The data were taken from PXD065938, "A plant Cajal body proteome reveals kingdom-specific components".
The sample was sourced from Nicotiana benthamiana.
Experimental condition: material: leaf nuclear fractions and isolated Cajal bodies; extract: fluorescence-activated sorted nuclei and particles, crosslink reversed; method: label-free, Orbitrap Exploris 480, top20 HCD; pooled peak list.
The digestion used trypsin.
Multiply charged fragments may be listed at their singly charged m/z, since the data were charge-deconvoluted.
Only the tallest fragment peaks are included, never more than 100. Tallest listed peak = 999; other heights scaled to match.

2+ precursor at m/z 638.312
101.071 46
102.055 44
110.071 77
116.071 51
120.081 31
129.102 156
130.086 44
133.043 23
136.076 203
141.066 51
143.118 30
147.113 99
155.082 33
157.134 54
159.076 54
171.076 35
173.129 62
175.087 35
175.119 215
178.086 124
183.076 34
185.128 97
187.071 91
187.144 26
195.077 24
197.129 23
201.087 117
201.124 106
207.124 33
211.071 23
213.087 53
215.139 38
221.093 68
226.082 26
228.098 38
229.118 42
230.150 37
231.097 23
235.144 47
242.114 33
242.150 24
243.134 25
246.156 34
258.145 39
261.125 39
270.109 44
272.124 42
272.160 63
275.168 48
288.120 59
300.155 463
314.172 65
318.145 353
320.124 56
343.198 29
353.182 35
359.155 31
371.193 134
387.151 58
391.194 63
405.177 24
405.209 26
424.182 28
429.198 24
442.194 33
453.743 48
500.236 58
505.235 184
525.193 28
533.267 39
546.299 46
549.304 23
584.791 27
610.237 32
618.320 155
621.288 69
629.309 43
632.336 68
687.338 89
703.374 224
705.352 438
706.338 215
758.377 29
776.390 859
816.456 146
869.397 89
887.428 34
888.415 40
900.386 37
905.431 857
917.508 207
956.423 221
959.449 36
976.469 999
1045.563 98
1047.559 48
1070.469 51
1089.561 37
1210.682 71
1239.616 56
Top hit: ADIAEASLNSER, probability 0.50; else ADLAEASLNSER, probability 0.50
Measured neutral mass: 1274.609 Da
Explained peaks for the first candidate:
102.055	E immonium
157.134	IA-CO internal
159.076	a2
173.129	SL-CO internal
175.119	y1
183.076	AE-H2O internal
185.128	IA internal
187.071	b2
201.087	AE internal
201.124	SL internal
229.118	DI internal
270.109	EAS-H2O internal
272.124	AEA internal
272.160	a3
288.120	EAS internal
300.155	b3
314.172	IAE internal
343.198	a4
353.182	y6²⁺
359.155	AEAS internal
371.193	b4
391.194	y3
429.198	DIAE internal
500.236	b5
505.235	y4
618.320	y5
629.309	parent-H2O²⁺
687.338	y6-H2O
705.352	y6
758.377	y7-H2O
776.390	y7
887.428	y8-H2O
905.431	y8
959.449	y9-NH3
976.469	y9
1089.561	y10